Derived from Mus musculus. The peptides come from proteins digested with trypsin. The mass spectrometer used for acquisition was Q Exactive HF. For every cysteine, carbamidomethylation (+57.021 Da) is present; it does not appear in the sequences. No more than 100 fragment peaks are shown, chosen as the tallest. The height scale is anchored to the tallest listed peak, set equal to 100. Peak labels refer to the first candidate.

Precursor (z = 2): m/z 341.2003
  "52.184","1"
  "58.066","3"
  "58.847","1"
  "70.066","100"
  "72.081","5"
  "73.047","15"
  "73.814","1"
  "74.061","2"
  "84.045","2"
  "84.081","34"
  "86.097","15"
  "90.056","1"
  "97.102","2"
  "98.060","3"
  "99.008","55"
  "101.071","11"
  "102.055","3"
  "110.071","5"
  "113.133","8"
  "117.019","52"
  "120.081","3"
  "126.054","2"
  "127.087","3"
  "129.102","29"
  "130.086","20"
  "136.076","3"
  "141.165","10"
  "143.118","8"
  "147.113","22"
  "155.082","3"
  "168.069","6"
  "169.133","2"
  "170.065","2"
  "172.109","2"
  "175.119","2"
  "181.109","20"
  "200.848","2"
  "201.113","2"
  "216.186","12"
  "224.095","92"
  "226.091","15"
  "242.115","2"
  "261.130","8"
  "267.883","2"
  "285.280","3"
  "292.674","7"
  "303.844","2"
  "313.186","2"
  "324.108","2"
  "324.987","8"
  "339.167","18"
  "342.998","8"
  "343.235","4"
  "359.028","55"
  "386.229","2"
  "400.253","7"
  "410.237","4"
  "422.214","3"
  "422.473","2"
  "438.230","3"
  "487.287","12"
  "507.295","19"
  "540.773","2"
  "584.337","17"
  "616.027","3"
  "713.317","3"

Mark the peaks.
y1	147.113
y3	343.235
y4	400.253
y5	487.287
y6	584.337
y6 2+	292.674
b4	339.167
y1-H2O	129.102
y1-NH3	130.086
PSG internal	242.115
P immonium	70.066
V immonium	72.081
K-NH3 immonium	84.081

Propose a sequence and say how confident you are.
PPSGPVK
Certainty: 0.98

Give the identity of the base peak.
It is P immonium at m/z 70.066: the immonium ion of proline.

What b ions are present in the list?
b4.